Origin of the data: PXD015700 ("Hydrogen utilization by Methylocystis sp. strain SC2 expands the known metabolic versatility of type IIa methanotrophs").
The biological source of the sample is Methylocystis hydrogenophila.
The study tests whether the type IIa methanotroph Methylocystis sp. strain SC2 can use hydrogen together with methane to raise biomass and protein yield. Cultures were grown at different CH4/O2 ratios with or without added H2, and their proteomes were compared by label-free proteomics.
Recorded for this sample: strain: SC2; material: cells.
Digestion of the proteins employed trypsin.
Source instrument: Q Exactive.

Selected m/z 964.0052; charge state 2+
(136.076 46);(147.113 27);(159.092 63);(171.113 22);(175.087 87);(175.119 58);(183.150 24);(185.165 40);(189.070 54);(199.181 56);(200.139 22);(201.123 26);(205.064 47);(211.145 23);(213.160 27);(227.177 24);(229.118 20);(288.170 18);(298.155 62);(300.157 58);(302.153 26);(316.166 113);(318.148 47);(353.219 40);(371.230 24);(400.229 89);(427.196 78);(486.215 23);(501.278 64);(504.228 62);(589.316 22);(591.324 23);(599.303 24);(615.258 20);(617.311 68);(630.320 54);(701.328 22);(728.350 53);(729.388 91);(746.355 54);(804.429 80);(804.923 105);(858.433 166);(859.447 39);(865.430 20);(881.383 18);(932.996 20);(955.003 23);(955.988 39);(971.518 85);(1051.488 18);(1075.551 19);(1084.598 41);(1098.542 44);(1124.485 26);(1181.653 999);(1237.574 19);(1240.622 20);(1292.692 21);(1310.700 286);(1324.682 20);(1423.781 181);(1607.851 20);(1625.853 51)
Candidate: GM(+15.99)LWLEPLIEVETPAGR
Confidence: 0.85
Other contenders: GMLW(+15.99)LEPLIEVETPAGR (prob. 0.15)
PTMs: oxidation on M2
Theoretical neutral mass: 1925.9921 Da
Error: +2.0 ppm
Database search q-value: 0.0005
Neutral mass: 1925.996 Da
Residues whose order the peaks leave open: G1-M2, P14-G16
What each peak is (top candidate): 1181.65 is y11, 1310.70 is y12, 1423.78 is y13, 858.43 is y8, 729.39 is y7, 400.23 is y4, 971.52 is y9, 617.31 is b5, 501.28 is y5, 159.09 is imm(W), 504.23 is b4, 175.12 is y1, 199.18 is int. LI-CO, 630.32 is y6, 746.36 is b6, 728.35 is b6-H2O, 205.06 is b2, 318.15 is b3, 1084.60 is y10, 201.12 is int. EV-CO, 183.15 is int. PL-CO, 227.18 is int. LI, 599.30 is b5-H2O, 211.15 is int. PL, 955.00 is p-H2O^2+, 486.22 is b4-H2O, 591.32 is y11^2+, 589.32 is a5, 1292.69 is y12-H2O, 229.12 is int. EV